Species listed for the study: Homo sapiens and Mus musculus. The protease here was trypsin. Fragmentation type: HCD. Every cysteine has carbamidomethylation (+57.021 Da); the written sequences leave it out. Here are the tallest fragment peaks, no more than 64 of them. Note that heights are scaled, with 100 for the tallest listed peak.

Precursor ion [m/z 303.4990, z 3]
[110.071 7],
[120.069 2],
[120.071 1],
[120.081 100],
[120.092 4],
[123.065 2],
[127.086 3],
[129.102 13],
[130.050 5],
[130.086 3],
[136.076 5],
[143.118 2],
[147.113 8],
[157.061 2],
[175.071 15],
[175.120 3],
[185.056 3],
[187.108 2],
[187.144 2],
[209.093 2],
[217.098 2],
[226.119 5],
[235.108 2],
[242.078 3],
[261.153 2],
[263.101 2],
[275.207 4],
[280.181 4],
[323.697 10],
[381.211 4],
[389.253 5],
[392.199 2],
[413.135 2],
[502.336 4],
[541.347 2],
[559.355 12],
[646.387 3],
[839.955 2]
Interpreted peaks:
147.113 y1+ +K
275.207 y2+ +K
389.253 y3+ +N
502.336 y4+ +L
559.355 y5+ +G
280.181 y5++
646.387 y6+ +S
323.697 y6++
381.211 y7++ +D
263.101 b2+ +FD
129.102 y1-H2O+
130.086 y1-NH3+
235.108 a2+
120.081 immonium F
Interpretation: FDSGLNKK - almost certain
Chemical formula: C40H65N11O13 | Calculated monoisotopic mass: 907.4763 Da | Precursor error: -1.3 ppm | Cleavages seen: 7 of 7 | Species: Mus musculus | Order taken from the database: none